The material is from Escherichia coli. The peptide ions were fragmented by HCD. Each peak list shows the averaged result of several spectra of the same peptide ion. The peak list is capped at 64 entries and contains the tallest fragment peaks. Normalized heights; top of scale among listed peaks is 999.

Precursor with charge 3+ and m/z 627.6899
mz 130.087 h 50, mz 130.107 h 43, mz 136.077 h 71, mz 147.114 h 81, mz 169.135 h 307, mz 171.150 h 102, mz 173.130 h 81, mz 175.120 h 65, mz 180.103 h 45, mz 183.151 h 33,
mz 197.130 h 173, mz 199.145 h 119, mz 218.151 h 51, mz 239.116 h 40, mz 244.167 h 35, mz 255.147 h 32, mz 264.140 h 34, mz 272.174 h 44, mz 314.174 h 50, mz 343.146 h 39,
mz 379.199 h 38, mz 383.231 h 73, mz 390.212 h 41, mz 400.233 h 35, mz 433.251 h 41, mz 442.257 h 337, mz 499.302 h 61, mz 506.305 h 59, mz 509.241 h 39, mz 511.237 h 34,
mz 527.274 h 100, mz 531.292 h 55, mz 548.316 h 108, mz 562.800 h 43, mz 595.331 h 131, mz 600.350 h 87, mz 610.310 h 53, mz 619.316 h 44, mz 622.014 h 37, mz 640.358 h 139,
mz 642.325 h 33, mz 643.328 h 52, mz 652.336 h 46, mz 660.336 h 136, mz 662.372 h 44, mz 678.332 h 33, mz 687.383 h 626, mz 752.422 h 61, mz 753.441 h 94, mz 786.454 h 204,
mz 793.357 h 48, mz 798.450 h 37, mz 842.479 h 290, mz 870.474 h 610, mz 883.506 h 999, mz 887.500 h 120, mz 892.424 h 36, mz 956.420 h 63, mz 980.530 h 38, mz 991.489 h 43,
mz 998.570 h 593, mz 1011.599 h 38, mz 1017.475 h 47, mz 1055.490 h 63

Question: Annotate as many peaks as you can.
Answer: 175.120 [y(1)], 272.174 [y(2)], 400.233 [y(3)], 499.302 [y(4)], 600.350 [y(5)], 687.383 [y(6)], 786.454 [y(7)], 883.506 [y(8)], 442.257 [y(8)^2+], 1011.599 [y(9)], 506.305 [y(9)^2+], 660.336 [b(6)], 379.199 [b(7)^2+], 870.474 [b(8)], 998.570 [b(9)], 548.316 [b(10)^2+], 255.147 [y(2)-NH3], 433.251 [y(8)-H2O^2+], 642.325 [b(6)-H2O], 173.130 [a(2)], 842.479 [a(8)], 622.014 [parent-NH3^3+], 169.135 [internal-PV-CO], 197.130 [internal-PV]

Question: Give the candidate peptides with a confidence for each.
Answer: {"SIDRTSPLKPVSTVQPR": "secure"}

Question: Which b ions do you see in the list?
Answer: b6, b7, b8, b9 and b10.

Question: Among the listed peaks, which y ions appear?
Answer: y1, y2, y3, y4, y5, y6, y7, y8 and y9.

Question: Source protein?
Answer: Negative regulator of flagellin synthesis (flgM, P0AEM4), residues 2 to 18.